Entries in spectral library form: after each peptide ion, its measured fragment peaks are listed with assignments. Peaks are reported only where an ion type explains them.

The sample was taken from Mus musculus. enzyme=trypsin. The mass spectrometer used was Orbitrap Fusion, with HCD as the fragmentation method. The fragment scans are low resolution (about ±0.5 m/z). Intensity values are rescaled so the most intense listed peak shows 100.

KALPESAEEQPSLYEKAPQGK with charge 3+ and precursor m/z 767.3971
1218.7 35 "y(11) 13C"
1217.6 81 "y(11)"
1121.6 18 "y(10) 13C"
1120.5 41 "y(10)"
1086.8 27 "y(20)^2"
1084.5 32 "b(10) 13C"
1083.5 75 "b(10)"
1033.5 21 "y(9)"
994.3 100 "y(18)^2"
985.5 28 "b(18)^2 or y(18)-H2O^2"
955.4 60 "b(9)"
920.4 72 "y(8)"
826.5 38 "b(8)"
757.5 44 "y(7)"
663.6 20 "y(18)^3"
628.4 31 "y(6)"
609.3 90 "y(11)^2"
542.3 23 "b(10)^2"
500.3 30 "y(5)"
478.2 14 "b(9)^2"
461.0 28 "y(8)^2"
429.3 52 "y(4)"
379.2 14 "y(7)^2"
313.2 93 "b(3)"
295.2 26 "b(3)-H2O"
204.1 24 "y(2)"
200.2 20 "b(2)"
147.2 23 "y(1)"
136.0 38 "Imm-Y"
129.1 57 "y(1)-H2O"
Estimated confidence: secure, 99%

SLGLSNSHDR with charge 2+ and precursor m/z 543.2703
912.5 1 "b(9) 13C"
911.3 3 "b(9)"
886.3 27 "y(8) 13C"
885.3 90 "y(8)"
868.3 7 "y(8)-NH3"
828.4 11 "y(7)"
716.2 21 "y(6) 13C"
715.3 62 "y(6)"
698.3 6 "y(6)-NH3"
697.3 5 "y(6)-H2O"
628.3 18 "y(5)"
534.6 31 "precursor-H2O^2"
443.1 28 "y(8)^2"
427.1 9 "y(3)"
358.2 12 "y(6)^2"
354.2 4 "b(4)-NH3"
343.3 9 "a(4)"
290.1 7 "y(2)"
258.1 37 "b(3)"
201.1 32 "b(2)"
175.0 15 "y(1)"
173.1 100 "a(2)"
Estimated confidence: secure, 99%

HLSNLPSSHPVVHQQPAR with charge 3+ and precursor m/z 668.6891
1440.6 3 "y(13) 13C"
1439.8 5 "y(13)"
1032.5 26 "y(9) 13C"
1031.5 51 "y(9)"
973.5 14 "b(9)"
955.4 5 "b(9)-H2O"
934.1 28 "y(17)^2"
877.5 80 "y(16)^2"
835.5 16 "y(7)"
818.4 10 "y(7)-NH3 or b(8)-H2O"
777.0 10 "y(14)^2"
737.3 6 "y(6) 13C"
736.3 17 "y(6)"
720.4 40 "y(13)^2"
662.9 100 "precursor-H2O^3"
599.1 12 "y(5)"
585.1 10 "y(10)^2 or b(11)^2"
565.2 15 "b(5)"
516.4 42 "y(9)^2"
487.2 9 "b(9)^2"
478.2 7 "b(9)-H2O^2"
368.8 5 "y(6)^2"
343.2 13 "y(3)"
251.1 47 "b(2)"
246.2 3 "y(2)"
223.1 37 "a(2)"
175.1 6 "y(1)"
Estimated confidence: secure, 99%

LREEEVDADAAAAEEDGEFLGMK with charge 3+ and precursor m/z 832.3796
1297.6 30 "y(12) 13C"
1296.6 45 "y(12)"
1270.7 25 "b(12)"
1226.4 24 "y(11) 13C"
1225.5 73 "y(11)"
1199.6 49 "b(11)"
1154.5 58 "y(10)"
1128.4 43 "b(10)"
1057.5 66 "b(9)"
1026.5 35 "y(9) 13C"
1025.4 100 "y(9)"
896.4 55 "y(8)"
886.8 35 "b(17)^2"
781.4 38 "y(7)"
756.4 51 "b(6)"
657.3 32 "b(5)"
636.0 23 "b(12)^2"
600.3 44 "b(11)^2"
564.9 81 "b(10)^2"
529.2 91 "b(9)^2"
448.2 37 "y(4)"
436.5 24 "b(7)^2"
427.4 26 "b(7)-H2O^2"
335.2 48 "y(3)"
Estimated confidence: secure, 99%

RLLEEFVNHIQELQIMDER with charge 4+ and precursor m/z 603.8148
1252.8 3 "b(10) 13C"
1251.7 4 "b(10)"
1138.5 4 "b(9)"
1033.5 2 "y(8)"
1002.4 5 "b(8) 13C"
1001.5 12 "b(8)"
875.6 28 "b(14)^2"
811.5 31 "b(13)^2"
792.3 12 "y(6) 13C"
791.4 22 "y(6)"
774.2 19 "y(6)-NH3"
755.0 100 "b(12)^2"
690.5 37 "b(11)^2"
664.2 14 "y(5) 13C"
663.2 50 "y(5)"
641.3 14 "b(5)"
626.5 17 "b(10)^2"
569.8 22 "b(9)^2"
551.3 12 "y(4) 13C"
550.2 42 "y(4)"
420.2 4 "y(3) 13C"
419.2 21 "y(3)"
383.3 3 "b(3)"
304.1 47 "y(2)"
242.1 4 "a(2)"
175.1 9 "y(1)"
129.1 7 "a(1)"
Estimated confidence: secure, 99%